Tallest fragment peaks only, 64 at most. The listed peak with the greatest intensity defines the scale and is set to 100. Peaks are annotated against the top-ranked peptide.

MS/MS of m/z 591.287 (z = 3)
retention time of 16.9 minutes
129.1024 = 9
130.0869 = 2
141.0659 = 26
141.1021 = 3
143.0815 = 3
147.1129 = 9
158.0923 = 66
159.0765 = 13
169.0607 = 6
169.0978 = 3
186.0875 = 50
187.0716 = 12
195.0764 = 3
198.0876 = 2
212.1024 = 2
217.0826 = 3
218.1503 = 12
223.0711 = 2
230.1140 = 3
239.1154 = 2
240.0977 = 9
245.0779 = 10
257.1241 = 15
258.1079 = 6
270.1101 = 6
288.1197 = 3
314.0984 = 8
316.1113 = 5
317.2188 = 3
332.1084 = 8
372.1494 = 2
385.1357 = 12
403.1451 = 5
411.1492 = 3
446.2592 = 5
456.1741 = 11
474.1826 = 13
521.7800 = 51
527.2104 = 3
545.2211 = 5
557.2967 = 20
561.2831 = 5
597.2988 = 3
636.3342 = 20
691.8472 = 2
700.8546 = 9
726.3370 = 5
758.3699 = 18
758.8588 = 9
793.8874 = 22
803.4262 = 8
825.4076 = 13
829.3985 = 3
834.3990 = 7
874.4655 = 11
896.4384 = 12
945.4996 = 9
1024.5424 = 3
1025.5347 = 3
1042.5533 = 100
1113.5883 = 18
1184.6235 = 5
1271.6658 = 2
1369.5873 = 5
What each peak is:
147.1129 → y1 +K
218.1503 → y2 +A
317.2188 → y3 +V
446.2592 → y4 +E
561.2831 → y5 +D
803.4262 → y7 +NK
874.4655 → y8 +A
945.4996 → y9 +A
1042.5533 → y10 +P
521.7800 → y10++
1113.5883 → y11 +A
557.2967 → y11++
1184.6235 → y12 +A
1271.6658 → y13 +S
636.3342 → y13++
700.8546 → y14++ +E
758.3699 → y15++ +D
793.8874 → y16++ +A
829.3985 → y17++ +A
186.0875 → b2 +NA
257.1241 → b3 +A
372.1494 → b4 +D
129.1024 → y1-H2O
130.0869 → y1-NH3
1024.5424 → y10-H2O
1025.5347 → y10-NH3
691.8472 → y14-H2O++
169.0607 → b2-NH3
239.1154 → b3-H2O
240.0977 → b3-NH3
158.0923 → a2
141.0659 → int SA-H2O
141.1021 → int AP-CO
143.0815 → int AA
159.0765 → int SA
169.0978 → int AP
187.0716 → int AD
212.1024 → int SAA-H2O
217.0826 → int ES
230.1140 → int SAA
245.0779 → int DE
258.1079 → int AAD
270.1101 → int ESA-H2O
288.1197 → int ESA
314.0984 → int DES-H2O
316.1113 → int ADE
332.1084 → int DES
403.1451 → int ADES
597.2988 → int PAANKD
Proposed peptide: NAADESAAPAANKDEVAK
Confidence: firm, 99%
Calculated monoisotopic mass: 1770.8384 Da
Matched intensity: 86%
Species: Nasonia vitripennis
Measured neutral mass: 1770.839 Da

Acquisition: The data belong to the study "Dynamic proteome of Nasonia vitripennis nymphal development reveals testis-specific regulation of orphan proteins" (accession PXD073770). The origin of the sample is Nasonia vitripennis. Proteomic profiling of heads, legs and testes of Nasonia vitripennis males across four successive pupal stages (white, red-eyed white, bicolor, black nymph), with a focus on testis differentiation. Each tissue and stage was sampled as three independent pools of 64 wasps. Protein digestion was performed with trypsin. Recorded on Q Exactive HF.